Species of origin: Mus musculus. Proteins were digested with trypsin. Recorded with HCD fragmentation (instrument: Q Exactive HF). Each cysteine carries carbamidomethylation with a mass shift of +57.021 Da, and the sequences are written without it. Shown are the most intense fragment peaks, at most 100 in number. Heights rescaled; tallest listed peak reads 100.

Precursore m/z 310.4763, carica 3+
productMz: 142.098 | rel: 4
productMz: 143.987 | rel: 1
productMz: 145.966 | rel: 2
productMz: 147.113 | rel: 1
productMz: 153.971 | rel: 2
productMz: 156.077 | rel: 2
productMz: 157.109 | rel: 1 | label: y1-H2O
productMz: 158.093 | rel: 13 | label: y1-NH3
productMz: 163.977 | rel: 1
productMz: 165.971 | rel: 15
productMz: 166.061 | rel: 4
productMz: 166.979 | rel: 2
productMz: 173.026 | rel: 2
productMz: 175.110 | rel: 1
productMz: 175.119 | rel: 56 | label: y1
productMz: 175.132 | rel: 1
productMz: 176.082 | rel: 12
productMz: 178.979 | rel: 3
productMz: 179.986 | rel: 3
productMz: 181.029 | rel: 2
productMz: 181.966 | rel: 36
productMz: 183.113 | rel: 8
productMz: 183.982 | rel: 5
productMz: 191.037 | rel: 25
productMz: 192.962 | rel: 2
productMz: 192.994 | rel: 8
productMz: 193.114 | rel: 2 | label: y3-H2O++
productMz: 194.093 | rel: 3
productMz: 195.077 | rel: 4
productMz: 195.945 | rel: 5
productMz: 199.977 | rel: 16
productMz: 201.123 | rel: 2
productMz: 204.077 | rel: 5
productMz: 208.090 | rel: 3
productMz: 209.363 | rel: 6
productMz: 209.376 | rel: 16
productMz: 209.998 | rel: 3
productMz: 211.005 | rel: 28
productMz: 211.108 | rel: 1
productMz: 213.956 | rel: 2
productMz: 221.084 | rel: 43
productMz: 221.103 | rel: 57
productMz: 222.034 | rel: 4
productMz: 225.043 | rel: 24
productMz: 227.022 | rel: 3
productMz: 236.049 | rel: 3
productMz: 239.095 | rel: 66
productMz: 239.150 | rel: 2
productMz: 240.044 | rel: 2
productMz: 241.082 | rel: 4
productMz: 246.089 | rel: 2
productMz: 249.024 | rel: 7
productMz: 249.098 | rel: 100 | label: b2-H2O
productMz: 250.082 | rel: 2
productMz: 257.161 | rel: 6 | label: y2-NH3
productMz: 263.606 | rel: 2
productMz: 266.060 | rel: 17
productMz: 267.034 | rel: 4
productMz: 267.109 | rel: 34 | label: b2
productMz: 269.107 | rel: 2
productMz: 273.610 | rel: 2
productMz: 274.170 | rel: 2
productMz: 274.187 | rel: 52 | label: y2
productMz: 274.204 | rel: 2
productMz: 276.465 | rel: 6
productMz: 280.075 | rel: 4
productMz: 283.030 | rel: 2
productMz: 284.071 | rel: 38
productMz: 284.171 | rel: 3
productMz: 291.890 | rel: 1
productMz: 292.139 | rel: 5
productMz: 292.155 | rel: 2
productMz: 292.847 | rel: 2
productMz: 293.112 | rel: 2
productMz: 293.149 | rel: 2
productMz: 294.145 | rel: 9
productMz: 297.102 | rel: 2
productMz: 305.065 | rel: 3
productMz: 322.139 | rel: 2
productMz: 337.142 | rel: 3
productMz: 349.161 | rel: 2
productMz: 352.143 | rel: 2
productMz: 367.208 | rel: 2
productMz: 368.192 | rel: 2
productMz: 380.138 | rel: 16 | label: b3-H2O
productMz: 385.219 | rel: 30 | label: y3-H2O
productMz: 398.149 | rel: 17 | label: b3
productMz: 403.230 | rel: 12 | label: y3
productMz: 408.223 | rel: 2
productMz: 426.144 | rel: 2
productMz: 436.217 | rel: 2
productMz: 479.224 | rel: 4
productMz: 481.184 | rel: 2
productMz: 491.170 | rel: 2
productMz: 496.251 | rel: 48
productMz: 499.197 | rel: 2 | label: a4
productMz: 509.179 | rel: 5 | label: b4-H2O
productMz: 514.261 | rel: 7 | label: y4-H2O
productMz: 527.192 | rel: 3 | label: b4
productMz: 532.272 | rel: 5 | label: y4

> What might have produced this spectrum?
EHMEEVR (secure)

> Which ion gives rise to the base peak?
Identity of m/z 249.098: b2-H2O - the first 2 residues (EH), charge 1+ after loss of water.

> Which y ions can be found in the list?
y1, y2, y3 and y4.